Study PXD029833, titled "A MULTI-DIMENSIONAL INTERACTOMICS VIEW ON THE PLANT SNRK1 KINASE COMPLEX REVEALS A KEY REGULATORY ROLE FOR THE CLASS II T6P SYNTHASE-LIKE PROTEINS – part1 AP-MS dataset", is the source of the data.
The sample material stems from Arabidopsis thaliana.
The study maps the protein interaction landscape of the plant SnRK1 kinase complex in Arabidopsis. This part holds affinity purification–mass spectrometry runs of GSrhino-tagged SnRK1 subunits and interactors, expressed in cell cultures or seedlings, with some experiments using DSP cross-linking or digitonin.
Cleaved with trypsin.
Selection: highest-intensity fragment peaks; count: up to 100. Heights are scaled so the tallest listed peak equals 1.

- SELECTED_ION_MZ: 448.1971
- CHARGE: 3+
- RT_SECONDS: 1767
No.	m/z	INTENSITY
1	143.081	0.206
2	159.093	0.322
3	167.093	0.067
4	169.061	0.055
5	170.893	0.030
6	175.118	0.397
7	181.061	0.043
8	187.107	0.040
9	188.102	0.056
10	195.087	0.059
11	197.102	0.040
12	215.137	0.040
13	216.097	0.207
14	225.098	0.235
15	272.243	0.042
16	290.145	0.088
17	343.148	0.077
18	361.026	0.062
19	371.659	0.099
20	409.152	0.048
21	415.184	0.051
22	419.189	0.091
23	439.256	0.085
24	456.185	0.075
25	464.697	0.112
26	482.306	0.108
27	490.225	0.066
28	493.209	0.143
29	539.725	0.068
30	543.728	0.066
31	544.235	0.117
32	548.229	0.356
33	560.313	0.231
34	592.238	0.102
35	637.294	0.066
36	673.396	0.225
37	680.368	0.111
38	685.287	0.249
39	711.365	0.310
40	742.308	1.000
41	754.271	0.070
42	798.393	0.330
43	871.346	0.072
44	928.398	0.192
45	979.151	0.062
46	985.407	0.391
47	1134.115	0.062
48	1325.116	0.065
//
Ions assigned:
143.081 b2
159.093 immonium W
167.093 internal-GH-CO
175.118 y1
188.102 internal-NT-CO
195.087 internal-GH
216.097 internal-NT
290.145 y2
343.148 y5^2+
371.659 y6^2+
419.189 y3
456.185 y7-NH3^2+
464.697 y7^2+
493.209 y8^2+
543.728 y9^2+
548.229 y4
592.238 y10-NH3^2+
685.287 y5
742.308 y6
985.407 y8
Candidate sequences: {"AANTGWGHEEDR": "99%"}
Formula: C55H79N19O21 | Calculated mass: 1341.5698 Da | Precursor mass error: -0.2 ppm | Intensity explained: 59% | Backbone bonds with an ion: 10 of 11 | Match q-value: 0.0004 | Neutral mass: 1341.569 Da